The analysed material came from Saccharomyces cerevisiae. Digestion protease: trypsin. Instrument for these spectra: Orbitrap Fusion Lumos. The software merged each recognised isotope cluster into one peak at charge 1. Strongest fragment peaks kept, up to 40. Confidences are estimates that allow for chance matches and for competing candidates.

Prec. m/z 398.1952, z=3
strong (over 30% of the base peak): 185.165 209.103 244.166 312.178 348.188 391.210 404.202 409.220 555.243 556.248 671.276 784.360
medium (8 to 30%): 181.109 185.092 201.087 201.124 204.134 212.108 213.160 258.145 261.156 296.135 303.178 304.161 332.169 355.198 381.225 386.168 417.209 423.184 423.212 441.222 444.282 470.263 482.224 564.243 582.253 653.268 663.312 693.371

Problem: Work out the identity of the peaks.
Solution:
312.178  y2 +HR
441.222  y3 +E
556.248  y4 +D
671.276  y5 +D
784.360  y6 +L
209.103  b2 +HA
296.135  b3 +S
409.220  b4 +I
423.212  y3-H2O
212.108  y3-H2O^2+
653.268  y5-H2O
391.210  b4-H2O
181.109  a2
381.225  a4
201.124  int. SI

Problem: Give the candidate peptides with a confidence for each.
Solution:
  HASILDDEHR (0.99)

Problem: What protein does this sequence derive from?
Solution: Serine/threonine-protein phosphatase 2B catalytic subunit A2 (CMP2, P14747), residues 492 to 501.